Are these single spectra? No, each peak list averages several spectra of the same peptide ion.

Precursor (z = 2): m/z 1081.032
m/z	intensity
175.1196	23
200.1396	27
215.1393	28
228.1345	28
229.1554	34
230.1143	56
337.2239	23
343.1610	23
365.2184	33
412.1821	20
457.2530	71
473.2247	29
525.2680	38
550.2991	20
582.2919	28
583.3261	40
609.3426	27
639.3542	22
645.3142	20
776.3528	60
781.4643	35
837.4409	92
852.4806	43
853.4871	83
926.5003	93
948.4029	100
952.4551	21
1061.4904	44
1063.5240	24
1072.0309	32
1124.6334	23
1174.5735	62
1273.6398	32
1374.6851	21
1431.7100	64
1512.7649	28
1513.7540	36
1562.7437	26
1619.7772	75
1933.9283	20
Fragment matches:
y1 +R	175.1196
y5	457.2530
y7 +GM	645.3142
y8 +M	776.3528
y10 +GD	948.4029
y11 +I	1061.4904
y12 +L	1174.5735
y13 +V	1273.6398
y14 +T	1374.6851
y15 +G	1431.7100
y16 +M	1562.7437
y17 +G	1619.7772
y20 +SNL	1933.9283
b2 +QV	228.1345
b4-NH3	412.1821
b5-NH3	525.2680
b6-NH3	582.2919
a2	200.1396
precursor-H2O++	1072.0309
Rank 1: QVSNLGMGTVLIGDMGMPAGGR (very high)
Intensity explained: 49%
Bond coverage: 13 of 21
Organism: Escherichia coli
Stretches of unproven order: Q1-V2, S3-L5, G13-D14, G16-M17, P18-G21

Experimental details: Organism(s): Escherichia coli. Note that fragmentation was by HCD.